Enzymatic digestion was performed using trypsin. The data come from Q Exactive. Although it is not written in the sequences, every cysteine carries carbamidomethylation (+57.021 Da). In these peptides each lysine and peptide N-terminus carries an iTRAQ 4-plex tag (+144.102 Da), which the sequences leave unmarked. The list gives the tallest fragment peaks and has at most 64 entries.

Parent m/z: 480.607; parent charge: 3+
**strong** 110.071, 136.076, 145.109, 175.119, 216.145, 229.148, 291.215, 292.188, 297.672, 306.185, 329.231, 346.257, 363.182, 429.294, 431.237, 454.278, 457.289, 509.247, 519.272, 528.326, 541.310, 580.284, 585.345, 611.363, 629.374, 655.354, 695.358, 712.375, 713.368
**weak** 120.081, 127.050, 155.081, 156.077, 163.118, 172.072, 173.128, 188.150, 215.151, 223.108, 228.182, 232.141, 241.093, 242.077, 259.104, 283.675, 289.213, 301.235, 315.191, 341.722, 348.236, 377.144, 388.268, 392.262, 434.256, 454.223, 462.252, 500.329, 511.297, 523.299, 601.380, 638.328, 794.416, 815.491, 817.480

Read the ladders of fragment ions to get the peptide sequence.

Neutral precursor mass: 1438.799 Da, from m/z 480.607 at charge 3+.

y series read C-terminus first; origin at water plus a proton (19.018):
y1 291.215: +272.197 = K(+144.10)
y2 454.278: +163.063 = Y
y3 541.310: +87.032 = S
y4 655.354: +114.044 = N
y5 712.375: +57.021 = G
The whole peptide (MH+) lies 727.43 above the last y ion, matching an open gap

b-ion ladder, read starting at the N-terminus, from a single proton (1.007):
b1 216.145: +215.138 = A with the terminal +144.10
b2 329.231: +113.086 = L/I
b3 457.289: +128.058 = Q
b4 528.326: +71.037 = A
b5 629.374: +101.048 = T

Joining the ladders at b 629.374 and y 712.375: 99.06 = V

It matches ALQATVGNSYK, which is 1438.802 Da by calculation. Telling L from I takes more than these masses.

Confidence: 0.99
Fragment matches:
Y immonium	136.076
whole tag	145.109
internal-GN	172.072
a1	188.150
b1	216.145
internal-GNS-H2O	241.093
internal-GNS	259.104
y1	291.215
a2	301.235
b2	329.231
a3	429.294
y2	454.278
b3	457.289
a4	500.329
b4-NH3	511.297
y3-H2O	523.299
b4	528.326
y3	541.310
a5	601.380
b5-H2O	611.363
b5	629.374
y4-NH3	638.328
y4	655.354
y5	712.375
y6-NH3	794.416